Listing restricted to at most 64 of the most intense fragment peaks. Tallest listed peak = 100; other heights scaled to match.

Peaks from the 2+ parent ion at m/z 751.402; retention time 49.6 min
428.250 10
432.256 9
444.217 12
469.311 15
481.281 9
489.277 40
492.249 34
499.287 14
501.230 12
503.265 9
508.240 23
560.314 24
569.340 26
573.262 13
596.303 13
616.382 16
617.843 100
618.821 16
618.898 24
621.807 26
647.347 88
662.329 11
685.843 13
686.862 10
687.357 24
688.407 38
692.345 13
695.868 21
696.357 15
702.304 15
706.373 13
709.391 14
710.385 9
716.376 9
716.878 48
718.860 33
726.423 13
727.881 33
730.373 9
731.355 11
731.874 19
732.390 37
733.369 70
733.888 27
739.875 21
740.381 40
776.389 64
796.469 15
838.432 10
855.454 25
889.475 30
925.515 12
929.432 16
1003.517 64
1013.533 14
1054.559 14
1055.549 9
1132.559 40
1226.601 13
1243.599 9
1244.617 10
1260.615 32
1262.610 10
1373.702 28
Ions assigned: 432.256 y4 | 489.277 y5 | 560.314 y6 | 647.347 y7 | 776.389 y8 | 889.475 y9 | 1003.517 y10 | 1132.559 y11 | 1260.615 y12 | 1373.702 y13 | 687.357 y13++ | 499.287 b4 | 855.454 b7 | 1013.533 b9 | 1243.599 y12-NH3 | 621.807 y12-H2O++ | 481.281 b4-H2O | 596.303 b5-NH3 | 709.391 b6-NH3 | 838.432 b7-NH3
Possible identities:
  KLQENLESAGSIGR: confident, 99%
Modifications: none
Elemental formula: C62H108N20O23
Calculated monoisotopic mass: 1500.7896 Da
Cleavages seen: 10 of 13
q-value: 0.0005
Precursor neutral mass: 1500.789 Da

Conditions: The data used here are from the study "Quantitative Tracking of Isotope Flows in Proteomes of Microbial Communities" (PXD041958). Recorded for this sample: organism: acid mine drainage microbial community; material: biofilm; time: time point 0; setting: laboratory bioreactor, 40 °C, aerobic. Digestion protease: trypsin. Spectra were acquired by CID fragmentation; the instrument was LTQ Orbitrap Velos.